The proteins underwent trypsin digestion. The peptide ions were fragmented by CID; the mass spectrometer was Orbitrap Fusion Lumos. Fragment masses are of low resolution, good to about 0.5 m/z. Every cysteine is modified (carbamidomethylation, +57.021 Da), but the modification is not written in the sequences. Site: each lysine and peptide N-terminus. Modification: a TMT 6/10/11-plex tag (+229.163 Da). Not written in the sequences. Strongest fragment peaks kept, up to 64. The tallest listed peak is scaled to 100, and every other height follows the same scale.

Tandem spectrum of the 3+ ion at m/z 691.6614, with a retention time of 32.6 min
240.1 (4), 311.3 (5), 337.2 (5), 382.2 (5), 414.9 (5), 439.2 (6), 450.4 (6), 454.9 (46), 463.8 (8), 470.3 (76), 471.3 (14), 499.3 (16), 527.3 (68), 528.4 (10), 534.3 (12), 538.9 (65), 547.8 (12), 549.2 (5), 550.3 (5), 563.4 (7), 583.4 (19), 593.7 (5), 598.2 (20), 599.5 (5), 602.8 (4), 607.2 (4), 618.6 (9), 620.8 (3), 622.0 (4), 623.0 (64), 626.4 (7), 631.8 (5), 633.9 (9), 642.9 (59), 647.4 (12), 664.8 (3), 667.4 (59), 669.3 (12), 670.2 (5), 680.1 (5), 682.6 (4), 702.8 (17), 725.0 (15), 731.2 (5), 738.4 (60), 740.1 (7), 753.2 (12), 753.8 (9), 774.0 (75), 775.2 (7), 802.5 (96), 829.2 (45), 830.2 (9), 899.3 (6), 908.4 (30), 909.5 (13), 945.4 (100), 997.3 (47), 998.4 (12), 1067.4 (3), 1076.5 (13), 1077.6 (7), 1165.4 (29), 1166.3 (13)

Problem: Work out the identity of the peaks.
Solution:
ion	m/z
b15++	802.5
y4	470.3
b14++	774.0
y5	527.3
y12++	538.9
y14++	623.0
b13++	738.4
b11++	667.4
b7	997.3
y10++	454.9
b5	829.2
y10	908.4
b9	1165.4
y6	598.2
b9++	583.4
b12++	702.8
b14-H3PO4++	725.0
y4 13C	471.3
y12	1076.5
b9 13C	1166.3
y10 13C	909.5
b15-H3PO4++	753.2
b9-H3PO4++	534.3
b8++	547.8
y7	669.3
b7 13C	998.4
y5 13C	528.4
b11-H3PO4++	618.6
b5 13C	830.2
b6++	463.8
b4-H2O	740.1
y12 13C	1077.6
b5-H3PO4	731.2
b10++	631.8
y7 13C	670.2
b9-H3PO4	1067.4

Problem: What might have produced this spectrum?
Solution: S[Phospho]PS[Phospho]PAPAPAPAAAAGPPTR
Chance of being right: 99%

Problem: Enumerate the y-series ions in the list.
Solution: y4, y5, y6, y7, y10, y12 and y14.